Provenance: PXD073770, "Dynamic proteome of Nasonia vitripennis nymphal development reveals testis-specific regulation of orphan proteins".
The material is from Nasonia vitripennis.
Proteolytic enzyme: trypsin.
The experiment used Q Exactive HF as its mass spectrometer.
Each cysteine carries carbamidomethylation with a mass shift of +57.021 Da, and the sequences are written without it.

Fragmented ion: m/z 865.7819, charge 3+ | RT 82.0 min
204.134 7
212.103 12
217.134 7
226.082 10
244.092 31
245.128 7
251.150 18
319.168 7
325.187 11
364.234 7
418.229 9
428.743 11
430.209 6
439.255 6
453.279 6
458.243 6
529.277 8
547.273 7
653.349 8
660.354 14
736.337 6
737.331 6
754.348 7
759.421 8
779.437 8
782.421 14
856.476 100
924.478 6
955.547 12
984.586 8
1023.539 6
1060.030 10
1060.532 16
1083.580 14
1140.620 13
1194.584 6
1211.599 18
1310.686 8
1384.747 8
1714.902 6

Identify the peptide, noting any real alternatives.
ENWPNIKPTMPFGQVPVLEVDGK (0.99)

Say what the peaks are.
204.134 = y2, 212.103 = int(PN), 217.134 = int(PF-28), 226.082 = b2-18, 244.092 = b2, 245.128 = int(PF), 325.187 = int(PNI), 418.229 = y4, 428.743 = y8^2, 430.209 = int(PFGQ), 439.255 = int(PVLE), 453.279 = int(PNIK), 458.243 = int(KPTM), 529.277 = int(PFGQV), 547.273 = y5, 653.349 = int(PVLEVD), 660.354 = y6, 736.337 = b6-18, 737.331 = b6-17, 754.348 = b6, 759.421 = y7, 856.476 = y8, 955.547 = y9, 1083.580 = y20^2, 1140.620 = y11, 1211.599 = b10, 1384.747 = y13

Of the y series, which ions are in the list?
y2, y4, y5, y6, y7, y8, y9, y11, y13 and y20.

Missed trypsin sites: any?
None.

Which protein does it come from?
glutathione transferase (100115049, A0A7M6US12), residues 37 to 59.